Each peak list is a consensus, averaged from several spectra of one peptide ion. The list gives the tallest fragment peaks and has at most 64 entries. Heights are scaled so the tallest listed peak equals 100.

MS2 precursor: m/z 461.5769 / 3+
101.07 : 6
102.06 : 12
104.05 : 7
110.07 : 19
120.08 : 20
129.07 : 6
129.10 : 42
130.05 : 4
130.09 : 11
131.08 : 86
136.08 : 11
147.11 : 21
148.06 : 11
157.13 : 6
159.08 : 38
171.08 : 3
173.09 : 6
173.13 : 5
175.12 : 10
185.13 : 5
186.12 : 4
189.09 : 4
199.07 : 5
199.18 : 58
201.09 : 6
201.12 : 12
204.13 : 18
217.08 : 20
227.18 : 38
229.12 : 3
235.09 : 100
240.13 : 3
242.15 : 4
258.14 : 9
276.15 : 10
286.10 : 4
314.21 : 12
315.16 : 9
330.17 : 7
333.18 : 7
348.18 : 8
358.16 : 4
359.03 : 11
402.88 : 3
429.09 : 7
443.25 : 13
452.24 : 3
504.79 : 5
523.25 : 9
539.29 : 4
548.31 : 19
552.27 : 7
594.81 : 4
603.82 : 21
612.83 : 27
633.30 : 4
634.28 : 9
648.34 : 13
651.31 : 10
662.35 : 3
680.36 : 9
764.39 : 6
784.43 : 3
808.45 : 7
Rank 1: SAESSLKKFEEK (0.99)
Modifications: none; Formula: C60H99N15O22; Bond coverage: 9 of 11; Residues the ladder does not order: S5-L6, F9-E10
Peaks accounted for: {"imm E": 102.06, "imm F": 120.08, "y_1-H2O": 129.10, "y_1-NH3": 130.09, "a_2": 131.08, "y_1": 147.11, "b_2": 159.08, "y_2-H2O": 258.14, "y_2": 276.15, "y_8++": 504.79, "y_9-H2O++": 539.29, "y_9++": 548.31, "y_4": 552.27, "y_10-H2O++": 603.82, "y_10++": 612.83, "y_11++": 648.34, "y_5-H2O": 662.35, "y_5": 680.36, "y_6": 808.45}

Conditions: Derived from Escherichia coli. MS/MS fragmentation: HCD.